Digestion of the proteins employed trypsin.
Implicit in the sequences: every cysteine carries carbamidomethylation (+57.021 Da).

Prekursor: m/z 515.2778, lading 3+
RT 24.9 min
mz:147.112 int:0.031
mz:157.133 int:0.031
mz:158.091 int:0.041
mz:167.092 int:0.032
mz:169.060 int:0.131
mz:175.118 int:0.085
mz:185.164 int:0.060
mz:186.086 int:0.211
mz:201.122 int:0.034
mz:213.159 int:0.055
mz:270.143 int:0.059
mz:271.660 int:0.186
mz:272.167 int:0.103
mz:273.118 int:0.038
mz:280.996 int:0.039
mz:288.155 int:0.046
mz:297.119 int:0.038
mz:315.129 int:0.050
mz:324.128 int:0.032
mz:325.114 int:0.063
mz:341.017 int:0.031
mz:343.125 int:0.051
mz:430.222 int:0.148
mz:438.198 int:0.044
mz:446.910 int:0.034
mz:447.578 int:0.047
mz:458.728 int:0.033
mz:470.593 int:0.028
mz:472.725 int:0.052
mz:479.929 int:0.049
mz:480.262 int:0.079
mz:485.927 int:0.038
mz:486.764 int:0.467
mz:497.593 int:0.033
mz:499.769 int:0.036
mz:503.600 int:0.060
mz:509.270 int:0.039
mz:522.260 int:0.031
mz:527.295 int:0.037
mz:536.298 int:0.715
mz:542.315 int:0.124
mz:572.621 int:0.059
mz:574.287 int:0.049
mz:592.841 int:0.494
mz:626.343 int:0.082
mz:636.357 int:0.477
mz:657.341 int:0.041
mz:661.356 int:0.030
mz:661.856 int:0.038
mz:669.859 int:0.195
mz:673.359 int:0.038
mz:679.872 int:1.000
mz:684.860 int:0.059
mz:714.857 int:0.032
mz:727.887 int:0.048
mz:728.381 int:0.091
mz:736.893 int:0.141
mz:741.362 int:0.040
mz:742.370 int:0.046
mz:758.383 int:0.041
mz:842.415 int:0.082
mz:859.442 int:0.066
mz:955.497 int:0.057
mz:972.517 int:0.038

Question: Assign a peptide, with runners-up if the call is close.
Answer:
- ANSSLVLTTDNRPR: 0.99

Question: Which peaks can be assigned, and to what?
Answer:
y_1 175.118
y_2 272.167
y_4 542.315
y_4^2 271.660
y_5 657.341
y_6 758.383
y_7 859.442
y_7^2 430.222
y_8 972.517
y_8^2 486.764
y_9^2 536.298
y_10^2 592.841
y_11^2 636.357
y_12^2 679.872
y_13^2 736.893
b_2 186.086
b_3 273.118
y_6-NH3 741.362
y_7-NH3 842.415
y_8-NH3 955.497
y_9-H2O^2 527.295
y_13-H2O^2 727.887
y_13-NH3^2 728.381
b_2-NH3 169.060
b_4-NH3 343.125
a_2 158.091
parent-H2O^3 509.270
internal-LV-CO 185.164
internal-SL 201.122
internal-LV 213.159
internal-SSL-H2O 270.143
internal-SSL 288.155

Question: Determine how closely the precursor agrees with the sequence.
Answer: The error is +0.1 ppm relative to the theoretical m/z of 515.2777.

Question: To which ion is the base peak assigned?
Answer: The signal at m/z 679.872 is annotated y_12^2: the last 12 residues (SSLVLTTDNRPR), charge 2+.

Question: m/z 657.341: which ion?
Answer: m/z 657.341 represents y_5, namely the last 5 residues (DNRPR), charge 1+.

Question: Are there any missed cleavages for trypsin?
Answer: The peptide contains none.